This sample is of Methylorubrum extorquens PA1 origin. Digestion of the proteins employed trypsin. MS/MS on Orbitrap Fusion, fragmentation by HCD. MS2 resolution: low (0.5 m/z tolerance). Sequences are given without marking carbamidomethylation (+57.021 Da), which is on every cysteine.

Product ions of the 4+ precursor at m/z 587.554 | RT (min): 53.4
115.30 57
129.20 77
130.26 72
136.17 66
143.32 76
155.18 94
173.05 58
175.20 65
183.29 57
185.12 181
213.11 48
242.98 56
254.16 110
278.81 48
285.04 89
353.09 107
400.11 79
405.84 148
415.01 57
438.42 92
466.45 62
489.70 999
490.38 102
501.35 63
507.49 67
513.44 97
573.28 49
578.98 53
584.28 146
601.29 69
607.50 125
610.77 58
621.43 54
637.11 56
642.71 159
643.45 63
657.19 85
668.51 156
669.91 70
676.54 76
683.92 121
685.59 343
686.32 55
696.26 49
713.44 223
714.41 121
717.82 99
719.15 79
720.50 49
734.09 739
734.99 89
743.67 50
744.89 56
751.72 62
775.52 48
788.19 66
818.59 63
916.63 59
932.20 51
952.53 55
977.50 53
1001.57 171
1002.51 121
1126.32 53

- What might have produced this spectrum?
  FHDAIEPAPGVVLPEREDVEK, 0.99

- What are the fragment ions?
  490.38: y4, 775.52: y6, 1001.57: y8, 501.35: y8^2, 607.50: y10^2, 657.19: y11^2, 438.42: y11^3, 685.59: y12^2, 734.09: y13^2, 513.44: y14^3, 285.04: b2, 143.32: b2^2, 400.11: b3, 584.28: b5, 713.44: b6, 405.84: b7^2, 129.20: y1-H2O, 601.29: y5-H2O, 489.70: b9^2 or y13^3, 714.41: b6 13C, 1002.51: y8 13C